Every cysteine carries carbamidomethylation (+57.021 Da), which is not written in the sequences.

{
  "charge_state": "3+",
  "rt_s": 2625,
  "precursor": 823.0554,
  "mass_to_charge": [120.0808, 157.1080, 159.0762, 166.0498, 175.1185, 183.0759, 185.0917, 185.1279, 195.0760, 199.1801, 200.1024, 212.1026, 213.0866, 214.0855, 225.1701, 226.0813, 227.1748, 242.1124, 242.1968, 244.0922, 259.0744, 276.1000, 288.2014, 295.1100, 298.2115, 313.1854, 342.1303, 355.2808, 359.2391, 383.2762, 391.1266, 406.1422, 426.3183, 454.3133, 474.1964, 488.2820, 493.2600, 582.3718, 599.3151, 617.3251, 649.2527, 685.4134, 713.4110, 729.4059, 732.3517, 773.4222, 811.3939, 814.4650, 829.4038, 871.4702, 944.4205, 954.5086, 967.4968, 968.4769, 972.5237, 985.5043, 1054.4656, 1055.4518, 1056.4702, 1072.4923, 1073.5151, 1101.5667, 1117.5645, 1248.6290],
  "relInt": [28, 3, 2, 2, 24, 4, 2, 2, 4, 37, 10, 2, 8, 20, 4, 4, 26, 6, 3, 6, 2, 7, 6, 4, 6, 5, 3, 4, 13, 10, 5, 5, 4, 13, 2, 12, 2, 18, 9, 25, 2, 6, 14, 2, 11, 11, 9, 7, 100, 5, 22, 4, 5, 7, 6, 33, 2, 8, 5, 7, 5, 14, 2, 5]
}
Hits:
#1 RILAQMTGTEFM[Oxidation]QDPDEEALR - 0.99
Modifications: oxidation on M12 | Elemental formula: C103H167N29O37S2 | Monoisotopic mass: 2466.1519 Da | Share of listed intensity explained: 75% | Protein match: LIM domain-binding protein 3 (LDB3, O75112) | Organism: Homo sapiens | Neutral mass: 2466.144 Da
Fragment assignments: imm(F) at 120.0808, y1-18 at 157.1080, int. TG at 159.0762, y1 at 175.1185, int. DP-28 at 185.0917, int. LA at 185.1279, int. IL-28 at 199.1801, int. AQ at 200.1024, int. DP at 213.0866, int. IL at 227.1748, a2 at 242.1968, int. QD at 244.0922, int. M[Oxidation]Q at 276.1000, y2 at 288.2014, int. FM[Oxidation] at 295.1100, int. ILA at 298.2115, int. LAQ at 313.1854, int. PDE at 342.1303, a3 at 355.2808, y3 at 359.2391, b3 at 383.2762, int. M[Oxidation]QD at 391.1266, a4 at 426.3183, b4 at 454.3133, y4 at 488.2820, b5 at 582.3718, y5-18 at 599.3151, y5 at 617.3251, a6 at 685.4134, b6 at 713.4110, y6 at 732.3517, y7-18 at 811.3939, b7 at 814.4650, y7 at 829.4038, b9-18 at 954.5086, b9 at 972.5237, y9-17 at 1055.4518, y9 at 1072.4923, b10 at 1101.5667, b11 at 1248.6290

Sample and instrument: The sample is from Homo sapiens. Fragmentation: HCD.